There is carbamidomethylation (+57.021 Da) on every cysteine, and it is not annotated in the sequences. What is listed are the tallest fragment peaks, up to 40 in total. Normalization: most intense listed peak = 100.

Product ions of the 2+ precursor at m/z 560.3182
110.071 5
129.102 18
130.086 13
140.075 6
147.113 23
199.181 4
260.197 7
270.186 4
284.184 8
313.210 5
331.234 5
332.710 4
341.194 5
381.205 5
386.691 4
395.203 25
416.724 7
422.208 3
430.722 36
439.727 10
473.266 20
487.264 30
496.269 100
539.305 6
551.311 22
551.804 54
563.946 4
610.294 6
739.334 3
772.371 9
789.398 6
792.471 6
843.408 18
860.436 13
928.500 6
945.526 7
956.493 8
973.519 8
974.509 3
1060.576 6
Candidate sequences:
1. RREAFEAIK (firm, 99%)
PTMs: none
Elemental formula: C49H82N16O14
Monoisotopic mass: 1118.6196 Da
Explained intensity: 59%
Assignments:
- 129.102: y1-H2O
- 130.086: y1-NH3
- 147.113: y1
- 260.197: y2
- 313.210: b2
- 331.234: y3
- 386.691: b6-NH3^2
- 395.203: b6^2
- 422.208: b7-NH3^2
- 430.722: b7^2
- 487.264: b8^2
- 551.311: precursor-H2O^2
- 551.804: precursor-NH3^2
- 772.371: b6-NH3
- 789.398: b6
- 843.408: b7-NH3
- 860.436: b7
- 945.526: a8
- 956.493: b8-NH3
- 973.519: b8
Another precursor seems to contribute: LLRSPPQM[+15.9949]EGPDHGK/3 at m/z 559.95, with y3 341.194, y6 610.294, y7 739.334, b7 792.471

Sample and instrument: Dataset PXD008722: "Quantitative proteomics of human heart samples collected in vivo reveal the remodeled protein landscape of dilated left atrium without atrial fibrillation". The origin of the sample is Homo sapiens. The sample: material: right atrium biopsy; clinical group: mitral valve regurgitation; fraction: 1. The digest was prepared with trypsin. Peptides were fragmented with HCD and the spectra were recorded on Q Exactive.